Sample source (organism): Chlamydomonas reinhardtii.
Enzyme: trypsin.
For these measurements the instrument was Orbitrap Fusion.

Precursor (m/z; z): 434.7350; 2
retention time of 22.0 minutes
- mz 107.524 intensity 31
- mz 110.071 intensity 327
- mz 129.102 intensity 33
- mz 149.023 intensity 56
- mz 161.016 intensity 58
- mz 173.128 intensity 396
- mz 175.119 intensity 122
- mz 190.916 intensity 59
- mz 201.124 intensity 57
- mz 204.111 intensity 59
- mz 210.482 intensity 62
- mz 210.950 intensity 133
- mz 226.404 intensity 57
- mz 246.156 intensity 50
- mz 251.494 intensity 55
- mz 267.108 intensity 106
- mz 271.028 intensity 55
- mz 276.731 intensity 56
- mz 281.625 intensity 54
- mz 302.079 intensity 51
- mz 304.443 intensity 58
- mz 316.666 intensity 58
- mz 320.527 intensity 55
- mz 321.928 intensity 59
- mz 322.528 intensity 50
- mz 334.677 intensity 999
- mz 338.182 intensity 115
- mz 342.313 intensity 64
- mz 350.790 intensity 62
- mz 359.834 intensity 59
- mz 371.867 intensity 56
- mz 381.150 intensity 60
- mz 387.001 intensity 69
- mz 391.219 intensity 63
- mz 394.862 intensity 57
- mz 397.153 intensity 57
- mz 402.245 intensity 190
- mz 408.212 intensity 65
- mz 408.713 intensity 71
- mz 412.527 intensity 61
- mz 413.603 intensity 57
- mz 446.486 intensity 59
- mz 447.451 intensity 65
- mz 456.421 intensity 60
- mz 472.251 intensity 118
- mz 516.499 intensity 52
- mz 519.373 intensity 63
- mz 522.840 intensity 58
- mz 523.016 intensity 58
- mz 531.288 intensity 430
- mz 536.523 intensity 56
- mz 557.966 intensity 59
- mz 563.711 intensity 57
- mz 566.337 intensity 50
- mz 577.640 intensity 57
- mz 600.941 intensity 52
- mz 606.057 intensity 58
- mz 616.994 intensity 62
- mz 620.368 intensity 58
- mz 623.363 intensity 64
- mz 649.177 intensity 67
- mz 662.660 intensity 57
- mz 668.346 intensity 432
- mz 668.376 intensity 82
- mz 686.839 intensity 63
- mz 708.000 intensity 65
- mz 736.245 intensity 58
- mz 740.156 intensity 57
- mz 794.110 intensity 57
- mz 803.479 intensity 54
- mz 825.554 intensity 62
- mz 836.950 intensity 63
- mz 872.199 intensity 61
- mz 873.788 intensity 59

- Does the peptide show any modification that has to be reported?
  The answer is no.

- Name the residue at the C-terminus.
  R, that is, arginine.

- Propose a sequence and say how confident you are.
    SLHENLR	0.98

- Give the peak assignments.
  y1 (175.119); y3 (402.245); y4 (531.288); y5 (668.346); y5^2 (334.677); y6^2 (391.219); b2 (201.124); b3 (338.182); a2 (173.128); HE internal (267.108); HEN internal (381.150); imm H (110.071)

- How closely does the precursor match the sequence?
  Calculation gives m/z 434.7354, hence an error of -0.9 ppm.